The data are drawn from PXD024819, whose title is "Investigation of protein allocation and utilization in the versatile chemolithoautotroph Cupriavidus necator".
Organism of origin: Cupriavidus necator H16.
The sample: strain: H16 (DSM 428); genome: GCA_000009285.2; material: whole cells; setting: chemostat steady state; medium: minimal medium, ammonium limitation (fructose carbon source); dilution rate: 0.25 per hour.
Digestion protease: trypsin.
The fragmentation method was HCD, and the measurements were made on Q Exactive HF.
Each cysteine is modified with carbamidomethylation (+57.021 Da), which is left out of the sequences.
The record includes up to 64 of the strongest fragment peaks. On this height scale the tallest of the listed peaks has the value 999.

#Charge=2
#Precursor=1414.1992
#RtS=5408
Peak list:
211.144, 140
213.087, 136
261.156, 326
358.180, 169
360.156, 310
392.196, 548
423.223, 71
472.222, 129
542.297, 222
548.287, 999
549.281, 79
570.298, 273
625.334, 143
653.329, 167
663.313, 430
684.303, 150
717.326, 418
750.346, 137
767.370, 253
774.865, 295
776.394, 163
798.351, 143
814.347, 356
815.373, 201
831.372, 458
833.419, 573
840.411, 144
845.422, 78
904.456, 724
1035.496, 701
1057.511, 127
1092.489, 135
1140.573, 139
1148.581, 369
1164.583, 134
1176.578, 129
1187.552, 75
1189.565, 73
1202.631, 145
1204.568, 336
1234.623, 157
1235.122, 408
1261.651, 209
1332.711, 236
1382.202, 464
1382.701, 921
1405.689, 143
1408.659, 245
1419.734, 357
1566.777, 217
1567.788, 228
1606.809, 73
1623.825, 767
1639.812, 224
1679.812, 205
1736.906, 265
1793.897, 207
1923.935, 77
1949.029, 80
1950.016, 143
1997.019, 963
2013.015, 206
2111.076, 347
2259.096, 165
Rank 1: FPDPLM[Oxidation]NPYLGFSALLMAGLDGVMNK - secure, 99%
Chemical formula: C129H199N29O36S3
Theoretical neutral mass: 2826.3795 Da
Error: +1.5 ppm
Matched intensity: 81%
Backbone bonds with an ion: 17 of 25
From protein: Glutamine synthetase (glnA1, Q0K990)
Order taken from the database: F1-D3, P4-L5, P8-Y9, G11-F12, A14-L15, G22-V23, N25-K26
Peak annotations:
548.29 y5
1997.02 y19
1382.70 parent-CH4SO 2+ isotope
1623.83 y16
904.46 y9
1035.50 y10
833.42 y8
392.20 y3
1382.20 parent-CH4SO 2+
831.37 b7
663.31 y6
717.33 b6
1235.12 y23 2+ isotope
1148.58 y11
1419.73 y14
814.35 b7-NH3
2111.08 y20
1204.57 b10
261.16 y2
360.16 b3
570.30 b5
1736.91 y17
767.37 b7-CH4SO
1408.66 b12
1332.71 y13
542.30 a5
1679.81 b15
358.18 int PLM[Oxidation]
653.33 b6-CH4SO
776.39 y7
1234.62 y23 2+
684.30 int PDPLM[Oxidation]N
1202.63 y23-CH4SO 2+
1405.69 parent-NH3 2+
211.14 int PL
1140.57 b10-CH4SO
213.09 int PD
1176.58 a10
472.22 int PLM[Oxidation]N
1923.94 b17
1187.55 b10-NH3
1606.81 y16-NH3
423.22 int PDPL